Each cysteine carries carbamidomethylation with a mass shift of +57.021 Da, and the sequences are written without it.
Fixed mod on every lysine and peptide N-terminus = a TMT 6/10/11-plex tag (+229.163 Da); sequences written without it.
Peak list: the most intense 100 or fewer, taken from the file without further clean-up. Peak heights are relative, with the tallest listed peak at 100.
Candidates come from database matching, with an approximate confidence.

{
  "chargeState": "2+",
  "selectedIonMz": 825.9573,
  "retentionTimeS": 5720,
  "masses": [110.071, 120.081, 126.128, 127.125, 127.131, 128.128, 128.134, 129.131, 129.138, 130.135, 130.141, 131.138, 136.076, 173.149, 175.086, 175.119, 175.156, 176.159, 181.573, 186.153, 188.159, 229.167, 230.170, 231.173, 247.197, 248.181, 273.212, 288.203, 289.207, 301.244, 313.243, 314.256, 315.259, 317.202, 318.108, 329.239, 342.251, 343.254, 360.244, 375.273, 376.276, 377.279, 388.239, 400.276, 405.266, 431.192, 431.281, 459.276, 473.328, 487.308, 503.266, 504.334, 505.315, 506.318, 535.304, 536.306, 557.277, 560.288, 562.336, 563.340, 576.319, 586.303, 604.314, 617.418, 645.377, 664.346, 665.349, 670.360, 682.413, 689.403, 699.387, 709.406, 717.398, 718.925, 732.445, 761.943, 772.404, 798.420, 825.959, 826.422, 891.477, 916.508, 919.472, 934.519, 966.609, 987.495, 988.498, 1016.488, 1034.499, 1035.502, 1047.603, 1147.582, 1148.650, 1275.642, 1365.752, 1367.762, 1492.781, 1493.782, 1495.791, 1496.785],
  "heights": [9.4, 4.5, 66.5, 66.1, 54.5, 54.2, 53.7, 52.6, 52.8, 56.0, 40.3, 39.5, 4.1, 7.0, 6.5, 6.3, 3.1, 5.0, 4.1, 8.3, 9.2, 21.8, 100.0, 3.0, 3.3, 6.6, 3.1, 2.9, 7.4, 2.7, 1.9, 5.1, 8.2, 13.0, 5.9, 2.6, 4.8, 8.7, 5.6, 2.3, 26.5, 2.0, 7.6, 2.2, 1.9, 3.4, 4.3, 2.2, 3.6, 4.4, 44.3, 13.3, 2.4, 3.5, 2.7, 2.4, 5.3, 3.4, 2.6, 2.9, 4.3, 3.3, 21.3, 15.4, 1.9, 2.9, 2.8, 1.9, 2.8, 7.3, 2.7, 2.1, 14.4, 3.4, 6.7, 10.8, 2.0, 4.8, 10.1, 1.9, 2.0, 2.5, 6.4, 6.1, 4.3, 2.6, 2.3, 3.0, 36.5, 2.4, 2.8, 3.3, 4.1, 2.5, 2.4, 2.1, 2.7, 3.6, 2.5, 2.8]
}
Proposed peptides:
#1 SADTLW[Oxidation]DIQK - 0.90
PTMs: oxidation on W6
Molecular formula: C68[13C]8H121N15[15N]2O23
Mass error: -1.8 ppm
Backbone bonds with an ion: 9 of 9
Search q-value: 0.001
Precursor neutral mass: 1649.900 Da
Stretches of unproven order: none
Annotation: {"126.128": "reporter", "127.125": "reporter", "127.131": "reporter", "128.128": "reporter", "128.134": "reporter", "129.131": "reporter", "129.138": "reporter", "130.135": "reporter", "130.141": "reporter", "131.138": "reporter", "230.170": "intact tag", "231.173": "intact tag 13C", "289.207": "a1", "317.202": "b1", "318.108": "int. W[Oxidation]D", "360.244": "a2", "376.276": "y1", "377.279": "y1 13C", "388.239": "b2", "431.192": "int. LW[Oxidation]D", "487.308": "y2-NH3", "503.266": "b3", "504.334": "y2", "576.319": "a4", "586.303": "b4-H2O", "604.314": "b4", "617.418": "y3", "689.403": "a5", "699.387": "b5-H2O", "717.398": "b5", "732.445": "y4", "825.959": "parent^2+", "891.477": "a6", "916.508": "y5-H2O", "919.472": "b6", "934.519": "y5", "1016.488": "b7-H2O", "1034.499": "b7", "1035.502": "b7 13C", "1047.603": "y6", "1147.582": "b8", "1148.650": "y7", "1275.642": "b9"}

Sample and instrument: Organism(s): Mus musculus. Proteolytic enzyme: trypsin. MS instrument: Orbitrap Eclipse | fragmentation: HCD.